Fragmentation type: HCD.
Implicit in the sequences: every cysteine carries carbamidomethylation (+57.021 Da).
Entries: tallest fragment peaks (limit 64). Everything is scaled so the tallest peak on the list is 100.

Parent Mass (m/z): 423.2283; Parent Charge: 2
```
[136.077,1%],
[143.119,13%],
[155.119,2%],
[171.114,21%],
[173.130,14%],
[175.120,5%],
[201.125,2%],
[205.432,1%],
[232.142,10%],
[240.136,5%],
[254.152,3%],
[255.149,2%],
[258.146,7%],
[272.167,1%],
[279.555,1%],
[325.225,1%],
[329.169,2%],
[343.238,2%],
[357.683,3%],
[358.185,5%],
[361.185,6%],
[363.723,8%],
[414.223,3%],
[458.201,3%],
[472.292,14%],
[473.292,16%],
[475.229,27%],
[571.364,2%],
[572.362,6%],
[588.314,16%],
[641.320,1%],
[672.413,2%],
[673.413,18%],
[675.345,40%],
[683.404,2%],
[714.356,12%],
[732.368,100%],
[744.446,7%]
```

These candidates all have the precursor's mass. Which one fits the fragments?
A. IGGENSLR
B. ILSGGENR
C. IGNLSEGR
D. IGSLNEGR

Candidate D. The counts of b and y ions that match are 4 for A, 3 for B, 6 for C and 9 for D.

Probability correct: 0.99
Matched peaks: [(175.120, "y1"), (232.142, "y2"), (361.185, "y3"), (475.229, "y4"), (588.314, "y5"), (675.345, "y6"), (732.368, "y7"), (171.114, "b2"), (258.146, "b3"), (458.201, "y4-17"), (329.169, "y6-18(2+)"), (714.356, "y7-18"), (357.683, "y7-18(2+)"), (240.136, "b3-18"), (143.119, "a2"), (414.223, "parent-18(2+)"), (173.130, "int(SL-28)"), (201.125, "int(SL)")]